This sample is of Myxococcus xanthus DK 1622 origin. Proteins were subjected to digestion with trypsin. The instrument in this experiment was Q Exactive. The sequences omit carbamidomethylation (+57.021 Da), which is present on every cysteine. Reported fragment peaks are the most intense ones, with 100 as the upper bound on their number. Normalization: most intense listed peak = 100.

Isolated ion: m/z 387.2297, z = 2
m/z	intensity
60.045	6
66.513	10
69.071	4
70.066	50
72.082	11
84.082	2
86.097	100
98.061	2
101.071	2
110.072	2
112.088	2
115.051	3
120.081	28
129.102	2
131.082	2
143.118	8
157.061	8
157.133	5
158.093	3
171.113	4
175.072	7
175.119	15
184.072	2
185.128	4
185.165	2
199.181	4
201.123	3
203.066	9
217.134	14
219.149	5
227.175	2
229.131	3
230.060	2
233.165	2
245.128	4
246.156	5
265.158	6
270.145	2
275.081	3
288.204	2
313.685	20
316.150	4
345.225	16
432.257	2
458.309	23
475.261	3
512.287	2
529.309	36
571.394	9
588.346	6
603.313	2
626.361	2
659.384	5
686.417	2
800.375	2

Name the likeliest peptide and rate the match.
1. SDILVAR - confident

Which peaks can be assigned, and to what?
60.045 = a1; 72.082 = imm(V); 86.097 = imm(L/I); 112.088 = imm(R-NH3); 143.118 = VA-CO internal; 158.093 = y1-NH3; 171.113 = VA internal; 175.072 = a2; 175.119 = y1; 199.181 = IL-CO internal; 203.066 = b2; 227.175 = IL internal; 229.131 = y2-NH3; 246.156 = y2; 316.150 = b3; 345.225 = y3; 458.309 = y4; 571.394 = y5; 686.417 = y6

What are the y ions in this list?
y1, y2, y3, y4, y5 and y6.

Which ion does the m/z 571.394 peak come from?
mz=571.394; ion=y5; description=the last 5 residues (ILVAR), charge 1+